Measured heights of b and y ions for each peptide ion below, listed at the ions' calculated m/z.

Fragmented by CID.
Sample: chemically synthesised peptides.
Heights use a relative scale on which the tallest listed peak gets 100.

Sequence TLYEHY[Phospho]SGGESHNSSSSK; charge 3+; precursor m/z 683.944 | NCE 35
```text
918.347/100 y16^2+
772.294/25 y14^2+
609.284/21 y6
652.745/19 b11^2+
417.191/13 y8^2+
644.304/11 b5
703.765/11 y13^2+
746.343/9 y7
833.375/9 y8
778.296/8 b13^2+
495.241/7 y5
1217.451/7 b10
836.815/6 y15^2+
373.675/5 y7^2+
408.209/5 y4
721.275/5 b12^2+
865.328/5 b15^2+
887.333/5 b6
215.139/4 b2
378.202/4 b3
510.223/4 y10^2+
582.250/4 y12^2+
962.417/4 y9
974.889/4 y17^2+
538.734/3 y11^2+
821.812/3 b14^2+
952.360/3 b17^2+
1088.408/3 b9
1163.492/3 y12
321.177/2 y3
444.170/2 b6^2+
481.712/2 y9^2+
507.245/2 b4
544.708/2 b9^2+
1019.439/2 y10
1031.387/2 b8
322.656/1 b5^2+
487.686/1 b7^2+
908.844/1 b16^2+
974.366/1 b7
1304.483/1 b11
```

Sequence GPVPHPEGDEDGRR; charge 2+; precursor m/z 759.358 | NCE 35
```text
632.787/100 y11^2+
886.405/43 b9
1130.475/40 b11
714.357/26 b7
388.242/22 y3
1343.597/21 b13
488.262/12 b5
682.321/12 y12^2+
515.731/10 y9^2+
1015.448/10 b10
804.359/6 y7
1030.455/5 y9
503.268/4 y4
584.260/4 y10^2+
672.302/3 b13^2+
585.314/2 b6
594.252/2 b12^2+
730.847/2 y13^2+
771.378/2 b8
1264.567/2 y11
```

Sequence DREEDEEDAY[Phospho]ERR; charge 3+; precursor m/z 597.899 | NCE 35
```text
387.649/100 b6^2+
574.224/52 y8^2+
645.247/52 b5
1018.399/42 y7
445.182/34 y6^2+
774.329/34 y5
703.292/24 y4
509.703/20 y7^2+
903.333/20 b7
530.221/16 b4
809.289/16 b12^2+
460.263/12 y3
760.780/12 y11^2+
230.635/10 y3^2+
631.738/10 y9^2+
889.356/10 y6
1461.469/10 b11
352.150/8 y4^2+
175.119/4 y1
331.220/4 y2
1089.397/4 b9
272.135/2 b2
401.178/2 b3
452.170/2 b7^2+
696.259/2 y10^2+
1332.426/2 b10
```

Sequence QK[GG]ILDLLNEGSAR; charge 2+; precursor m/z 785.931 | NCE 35
```text
974.490/100 y9
633.295/95 y6
746.379/91 y7
859.463/89 y8
1087.574/78 y10
1200.658/63 y11
390.210/42 y4
712.399/40 b5
591.330/39 b9^2+
519.252/37 y5
526.809/27 b8^2+
721.902/26 y12^2+
484.288/23 b3
597.372/19 b4
663.357/16 b11^2+
413.245/14 b6^2+
469.787/12 b7^2+
698.875/12 b12^2+
544.291/11 y10^2+
938.567/11 b7
1181.652/11 b9
333.188/10 y3
373.693/10 y7^2+
619.841/10 b10^2+
1052.610/9 b8
371.204/8 b2
600.833/7 y11^2+
1442.796/7 y12
317.151/6 y6^2+
825.483/6 b6
1396.743/6 b12
246.156/5 y2
487.749/5 y9^2+
430.235/4 y8^2+
1238.674/2 b10
1325.706/2 b11
```

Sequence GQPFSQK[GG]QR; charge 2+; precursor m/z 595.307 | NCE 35
```text
502.767/100 y7^2+
1004.527/11 y7
760.406/5 y5
186.087/2 b2
517.241/2 b5
545.315/2 y3
430.208/1 b4
566.797/1 y8^2+
673.374/1 y4
887.437/1 b7
1015.496/1 b8
```

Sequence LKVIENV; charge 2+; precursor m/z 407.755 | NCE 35
```text
454.339/100 b4
361.172/79 y3
573.324/78 y5
583.381/61 b5
242.186/58 b2
697.424/58 b6
232.129/45 y2
349.216/28 b6^2+
341.255/22 b3
474.256/19 y4
701.419/9 y6
118.086/6 y1
351.213/6 y6^2+
227.673/4 b4^2+
292.194/3 b5^2+
```

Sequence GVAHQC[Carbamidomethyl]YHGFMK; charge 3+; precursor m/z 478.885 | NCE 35
```text
639.779/100 y10^2+
604.260/67 y9^2+
644.771/53 b11^2+
579.251/29 b10^2+
391.686/12 y6^2+
535.731/12 y8^2+
619.302/12 y5
653.282/12 b6
782.365/12 y6
425.222/10 y3
365.193/8 b4
471.702/8 y7^2+
493.252/8 b5
505.717/8 b9^2+
157.097/6 b2
278.153/6 y2
408.677/6 b7^2+
147.113/4 y1
228.134/4 b3
310.155/4 y5^2+
327.145/4 b6^2+
816.346/4 b7
1070.455/4 y8
942.396/2 y7
```